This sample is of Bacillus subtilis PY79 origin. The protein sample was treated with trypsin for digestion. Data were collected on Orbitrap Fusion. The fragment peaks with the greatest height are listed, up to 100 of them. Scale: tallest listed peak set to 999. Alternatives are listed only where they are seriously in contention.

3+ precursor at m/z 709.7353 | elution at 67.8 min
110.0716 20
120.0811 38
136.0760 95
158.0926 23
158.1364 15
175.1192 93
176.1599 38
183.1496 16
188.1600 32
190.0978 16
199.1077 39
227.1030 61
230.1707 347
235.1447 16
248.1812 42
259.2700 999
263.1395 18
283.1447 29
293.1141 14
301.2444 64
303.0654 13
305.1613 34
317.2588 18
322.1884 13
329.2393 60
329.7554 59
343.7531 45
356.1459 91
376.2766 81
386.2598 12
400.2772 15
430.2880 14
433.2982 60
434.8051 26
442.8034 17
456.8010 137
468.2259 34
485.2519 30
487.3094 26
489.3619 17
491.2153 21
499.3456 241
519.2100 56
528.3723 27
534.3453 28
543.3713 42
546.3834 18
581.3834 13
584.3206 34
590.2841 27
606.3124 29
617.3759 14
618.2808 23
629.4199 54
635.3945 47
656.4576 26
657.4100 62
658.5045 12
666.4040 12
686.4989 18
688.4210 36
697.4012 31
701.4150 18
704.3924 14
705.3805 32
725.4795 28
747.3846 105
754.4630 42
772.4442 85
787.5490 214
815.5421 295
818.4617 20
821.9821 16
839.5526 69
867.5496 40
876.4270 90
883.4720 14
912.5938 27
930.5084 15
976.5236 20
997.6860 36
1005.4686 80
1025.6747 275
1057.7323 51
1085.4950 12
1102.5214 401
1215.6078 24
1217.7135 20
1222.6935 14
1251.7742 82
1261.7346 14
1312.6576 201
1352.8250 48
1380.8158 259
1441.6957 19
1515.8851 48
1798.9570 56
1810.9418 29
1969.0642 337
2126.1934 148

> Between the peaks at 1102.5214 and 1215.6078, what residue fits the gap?
gap=113.0864; residue=leucine or isoleucine (L/I); residue mass=113.0841

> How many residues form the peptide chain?
13 residues long.

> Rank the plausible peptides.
{"[+229.1629]-VK[+229.1629]EPLPEEYVYFR": 0.99}

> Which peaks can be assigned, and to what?
y8+ 1102.5214
intact tag 230.1707
b3+ 815.5421
b5+ 1025.6747
b8+ 1380.8158
a3+ 787.5490
y10+ 1312.6576
b4++ 456.8010
y5+ 747.3846
imm Y 136.0760
y1+ 175.1192
internal PEE 356.1459
y6+ 876.4270
b9++ 772.4442
b7+ 1251.7742
y7+ 1005.4686
a1+ 301.2444
internal EP 227.1030
b1+ 329.2393
y12+ 1798.9570
internal PEEY 519.2100
a8+ 1352.8250
b2++ 343.7531
internal EP-CO 199.1077
imm F 120.0811
a5+ 997.6860
y4+ 584.3206
y3-NH3+ 468.2259
y2-NH3+ 305.1613
y3+ 485.2519
b4+ 912.5938
internal K[+229.1629]E 487.3094
y9+ 1215.6078
y1-NH3+ 158.0926
internal PEEYV 618.2808
y11+ 1441.6957
internal YV 263.1395
b2+ 686.4989
internal YV-CO 235.1447
b10++ 821.9821
internal EY 293.1141
y2+ 322.1884
y8-NH3+ 1085.4950
a2+ 658.5045

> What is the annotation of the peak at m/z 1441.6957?
The ion at m/z 1441.6957 is y11+, corresponding to the last 11 residues (EPLPEEYVYFR), charge 1+.

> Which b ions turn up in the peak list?
b1, b2, b3, b4, b5, b7, b8, b9 and b10.

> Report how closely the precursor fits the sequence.
The error is +1.1 ppm, given a calculated m/z of 709.7345.

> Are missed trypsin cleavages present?
The enzyme failed to cut after K2, giving a count of 1.